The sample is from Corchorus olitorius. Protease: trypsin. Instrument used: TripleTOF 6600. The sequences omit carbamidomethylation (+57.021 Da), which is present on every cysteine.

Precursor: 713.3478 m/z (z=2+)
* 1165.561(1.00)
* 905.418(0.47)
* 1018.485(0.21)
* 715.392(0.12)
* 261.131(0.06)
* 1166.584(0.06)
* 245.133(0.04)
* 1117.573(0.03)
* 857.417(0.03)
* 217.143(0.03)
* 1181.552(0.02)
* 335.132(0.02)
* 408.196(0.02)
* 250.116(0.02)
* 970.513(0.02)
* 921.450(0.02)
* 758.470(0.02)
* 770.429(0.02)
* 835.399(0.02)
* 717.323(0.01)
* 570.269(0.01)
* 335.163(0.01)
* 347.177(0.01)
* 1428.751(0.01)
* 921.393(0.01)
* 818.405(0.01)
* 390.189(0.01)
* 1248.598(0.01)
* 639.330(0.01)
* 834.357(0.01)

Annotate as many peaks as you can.
570.269 = y4; 717.323 = y5; 818.405 = y6; 905.418 = y7; 1018.485 = y8; 1165.561 = y9; 261.131 = b2; 408.196 = b3; 1248.598 = y10-64; 390.189 = b3-18

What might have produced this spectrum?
{"IM(+15.99)FLSTFYTMR": "99%"}

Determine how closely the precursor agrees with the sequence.
Theory gives m/z 713.3489; the error is then -1.5 ppm.

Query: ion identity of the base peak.
m/z 1165.561 is identified as y9, representing the last 9 residues (FLSTFYTMR), charge 1+.

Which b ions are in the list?
b2 and b3.